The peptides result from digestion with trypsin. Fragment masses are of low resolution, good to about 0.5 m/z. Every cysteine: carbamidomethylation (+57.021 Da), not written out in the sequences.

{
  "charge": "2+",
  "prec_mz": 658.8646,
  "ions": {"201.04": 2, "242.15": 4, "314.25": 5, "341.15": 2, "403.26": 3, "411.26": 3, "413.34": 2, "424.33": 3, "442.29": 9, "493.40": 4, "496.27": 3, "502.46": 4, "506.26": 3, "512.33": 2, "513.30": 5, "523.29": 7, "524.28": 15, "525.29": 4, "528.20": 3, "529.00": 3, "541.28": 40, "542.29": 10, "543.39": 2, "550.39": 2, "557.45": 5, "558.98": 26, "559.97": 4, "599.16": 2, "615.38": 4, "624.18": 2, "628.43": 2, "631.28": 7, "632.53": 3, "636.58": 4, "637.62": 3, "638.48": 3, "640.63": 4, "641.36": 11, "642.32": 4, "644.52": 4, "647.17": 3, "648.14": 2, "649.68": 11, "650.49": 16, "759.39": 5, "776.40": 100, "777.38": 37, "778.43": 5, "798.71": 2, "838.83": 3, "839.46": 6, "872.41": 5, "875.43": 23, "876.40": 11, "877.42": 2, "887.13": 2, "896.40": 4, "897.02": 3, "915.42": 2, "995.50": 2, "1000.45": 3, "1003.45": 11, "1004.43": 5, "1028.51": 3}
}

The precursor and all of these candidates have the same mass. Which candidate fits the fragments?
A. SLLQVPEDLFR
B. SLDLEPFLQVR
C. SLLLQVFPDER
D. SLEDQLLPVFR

Answer: A

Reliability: 0.99
Annotation: 776.40: y6, 875.43: y7, 1003.45: y8, 558.98: y9(2+), 615.38: y10(2+), 201.04: b2, 314.25: b3, 442.29: b4, 541.28: b5, 638.48: b6, 995.50: b9, 759.39: y6-17, 424.33: b4-18, 523.29: b5-18, 524.28: b5-17, 513.30: a5, 649.68: precursor-18(2+), 525.29: b5-17 13C, 542.29: b5 13C, 777.38: y6 13C, 876.40: y7 13C, 1004.43: y8 13C